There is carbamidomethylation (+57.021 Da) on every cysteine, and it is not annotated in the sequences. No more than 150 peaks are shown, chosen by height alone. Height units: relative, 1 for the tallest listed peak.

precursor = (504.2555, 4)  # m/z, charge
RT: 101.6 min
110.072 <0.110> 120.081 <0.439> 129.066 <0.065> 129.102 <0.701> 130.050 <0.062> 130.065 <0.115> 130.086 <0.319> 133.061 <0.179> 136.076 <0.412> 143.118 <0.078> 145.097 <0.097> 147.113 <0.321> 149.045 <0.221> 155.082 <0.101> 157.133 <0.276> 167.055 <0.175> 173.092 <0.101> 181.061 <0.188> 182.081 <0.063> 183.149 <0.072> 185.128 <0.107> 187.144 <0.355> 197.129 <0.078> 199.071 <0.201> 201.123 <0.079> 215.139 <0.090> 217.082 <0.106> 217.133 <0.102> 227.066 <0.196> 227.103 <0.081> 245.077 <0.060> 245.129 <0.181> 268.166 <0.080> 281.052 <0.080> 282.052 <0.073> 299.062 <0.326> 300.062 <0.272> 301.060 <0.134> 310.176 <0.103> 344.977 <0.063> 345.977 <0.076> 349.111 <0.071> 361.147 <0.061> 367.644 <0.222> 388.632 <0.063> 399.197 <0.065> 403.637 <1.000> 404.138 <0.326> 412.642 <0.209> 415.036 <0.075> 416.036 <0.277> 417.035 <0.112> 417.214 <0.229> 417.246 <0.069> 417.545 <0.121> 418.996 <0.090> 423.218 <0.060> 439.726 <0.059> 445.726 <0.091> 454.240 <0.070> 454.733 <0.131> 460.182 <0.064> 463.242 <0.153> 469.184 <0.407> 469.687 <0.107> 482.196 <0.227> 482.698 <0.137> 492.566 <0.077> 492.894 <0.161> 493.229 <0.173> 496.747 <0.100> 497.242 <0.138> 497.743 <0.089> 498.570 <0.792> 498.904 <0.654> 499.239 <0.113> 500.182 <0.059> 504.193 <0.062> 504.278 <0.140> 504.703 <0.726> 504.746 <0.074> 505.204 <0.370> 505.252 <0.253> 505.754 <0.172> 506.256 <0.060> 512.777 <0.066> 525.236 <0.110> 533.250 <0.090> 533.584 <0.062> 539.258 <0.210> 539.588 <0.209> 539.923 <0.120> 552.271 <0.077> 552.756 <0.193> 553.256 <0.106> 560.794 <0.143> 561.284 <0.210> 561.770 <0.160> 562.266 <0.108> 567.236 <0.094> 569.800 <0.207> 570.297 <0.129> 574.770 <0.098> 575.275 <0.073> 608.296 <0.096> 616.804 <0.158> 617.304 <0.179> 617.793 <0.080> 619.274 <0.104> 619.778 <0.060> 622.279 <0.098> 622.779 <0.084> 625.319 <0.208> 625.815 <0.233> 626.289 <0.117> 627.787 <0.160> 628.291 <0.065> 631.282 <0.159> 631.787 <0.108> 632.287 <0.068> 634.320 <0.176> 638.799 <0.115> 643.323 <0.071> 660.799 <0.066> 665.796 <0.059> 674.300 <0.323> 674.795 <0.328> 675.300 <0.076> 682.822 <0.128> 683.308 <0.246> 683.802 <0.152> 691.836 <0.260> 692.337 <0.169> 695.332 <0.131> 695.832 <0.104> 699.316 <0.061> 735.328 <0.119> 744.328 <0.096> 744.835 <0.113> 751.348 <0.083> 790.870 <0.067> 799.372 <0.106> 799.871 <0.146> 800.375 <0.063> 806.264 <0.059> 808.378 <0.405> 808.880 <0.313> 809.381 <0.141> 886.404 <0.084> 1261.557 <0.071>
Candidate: LATLPEKPPAIDWAYYK with a calcium ion in place of two protons (+37.947 Da); the site is not settled, 40%; anything else, 60%
Measured neutral mass: 2012.993 Da
Peak annotations:
y1-18: 129.10
y1-17: 130.09
Y immonium: 136.08
y1: 147.11
a2: 157.13
b2: 185.13
b3-18: 268.17
y2: 310.18
b8-17^2: 417.25
y13^3: 539.26
y13^3 13C: 539.59
y13^3 13C2: 539.92
y10-18^2: 622.28
y10-18^2 13C: 622.78
y10^2: 631.28
y10^2 13C: 631.79
y10^2 13C2: 632.29
y11^2: 695.33
y11^2 13C: 695.83
y13-18^2: 799.37
y13-17^2: 799.87
y13-17^2 13C: 800.38
y13^2: 808.38
y13^2 13C: 808.88
y13^2 13C2: 809.38
y10: 1261.56

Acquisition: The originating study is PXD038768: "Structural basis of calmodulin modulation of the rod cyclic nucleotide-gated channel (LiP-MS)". The specimen is from Bos taurus. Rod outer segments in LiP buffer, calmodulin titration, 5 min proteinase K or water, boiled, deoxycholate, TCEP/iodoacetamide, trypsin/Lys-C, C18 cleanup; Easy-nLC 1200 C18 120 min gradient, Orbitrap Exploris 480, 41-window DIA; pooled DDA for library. Conditions of this sample: material: rod outer segment membranes. The proteins were cleaved with trypsin. The instrument in this experiment was Orbitrap Exploris 480; ions were fragmented by HCD.